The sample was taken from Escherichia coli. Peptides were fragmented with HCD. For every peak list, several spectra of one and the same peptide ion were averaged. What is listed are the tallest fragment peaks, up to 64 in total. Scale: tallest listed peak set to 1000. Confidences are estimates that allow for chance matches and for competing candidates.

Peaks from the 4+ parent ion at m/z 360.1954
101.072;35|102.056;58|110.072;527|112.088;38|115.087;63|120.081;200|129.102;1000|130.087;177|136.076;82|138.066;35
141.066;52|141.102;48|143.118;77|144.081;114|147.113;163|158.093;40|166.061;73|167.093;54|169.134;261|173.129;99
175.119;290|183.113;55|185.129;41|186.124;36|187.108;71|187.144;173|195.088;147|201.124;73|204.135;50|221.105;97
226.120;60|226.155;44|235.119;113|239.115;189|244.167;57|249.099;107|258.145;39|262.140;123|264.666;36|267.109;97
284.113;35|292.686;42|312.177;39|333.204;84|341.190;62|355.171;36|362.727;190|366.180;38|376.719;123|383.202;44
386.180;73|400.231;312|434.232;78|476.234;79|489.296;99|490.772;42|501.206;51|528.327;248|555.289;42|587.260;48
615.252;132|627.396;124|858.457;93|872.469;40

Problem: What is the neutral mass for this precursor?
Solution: 1436.752 Da [(m/z − 1.00728) × 4].

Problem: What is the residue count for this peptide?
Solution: Residues: 12.

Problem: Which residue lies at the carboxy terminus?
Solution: Arginine [R].

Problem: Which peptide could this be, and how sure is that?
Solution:
1. THFDNVPVKPQR (99%)

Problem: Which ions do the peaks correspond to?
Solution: 101.072 = Q immonium, 110.072 = H immonium, 112.088 = R-NH3 immonium, 120.081 = F immonium, 158.093 = y1-NH3+, 175.119 = y1+, 221.105 = b2-H2O+, 239.115 = b2+, 264.666 = y4++, 362.727 = y6++, 383.202 = y3-NH3+, 386.180 = b3+, 400.231 = y3+, 501.206 = b4+, 528.327 = y4+, 587.260 = a5+, 615.252 = b5+, 627.396 = y5+